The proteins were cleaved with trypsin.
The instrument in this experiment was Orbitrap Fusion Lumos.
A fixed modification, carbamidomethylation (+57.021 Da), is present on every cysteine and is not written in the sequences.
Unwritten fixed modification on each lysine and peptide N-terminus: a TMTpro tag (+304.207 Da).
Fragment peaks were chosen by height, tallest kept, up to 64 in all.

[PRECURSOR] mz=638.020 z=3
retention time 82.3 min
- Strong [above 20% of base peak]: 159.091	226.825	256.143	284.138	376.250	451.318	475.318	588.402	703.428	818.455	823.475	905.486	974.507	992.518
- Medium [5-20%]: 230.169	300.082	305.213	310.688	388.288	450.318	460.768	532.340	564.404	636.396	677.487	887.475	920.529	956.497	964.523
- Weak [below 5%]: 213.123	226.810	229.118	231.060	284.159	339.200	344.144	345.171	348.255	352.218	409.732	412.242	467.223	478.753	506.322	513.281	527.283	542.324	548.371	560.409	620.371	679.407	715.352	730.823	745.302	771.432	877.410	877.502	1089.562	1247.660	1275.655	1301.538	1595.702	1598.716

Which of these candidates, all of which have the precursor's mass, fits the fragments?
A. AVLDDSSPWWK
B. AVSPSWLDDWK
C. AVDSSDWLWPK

AVLDDSSPWWK, candidate A. Matches among the b and y ions: 14 for A, 4 for B and 4 for C.

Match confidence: 99%
Annotated peaks: 159.091 is W immonium, 229.118 is internal-LD, 231.060 is internal-DD, 256.143 is internal-PW-CO, 284.138 is internal-PW, 305.213 is cleaved tag, 310.688 is y2-NH3++, 344.144 is internal-LDD, 348.255 is a1, 376.250 is b1, 412.242 is y3++, 451.318 is y1, 460.768 is y4++, 475.318 is b2, 560.409 is a3, 588.402 is b3, 620.371 is y2-NH3, 703.428 is b4, 818.455 is b5, 823.475 is y3, 887.475 is b6-H2O, 905.486 is b6, 920.529 is y4, 964.523 is a7, 974.507 is b7-H2O, 992.518 is b7, 1089.562 is b8, 1247.660 is a9, 1275.655 is b9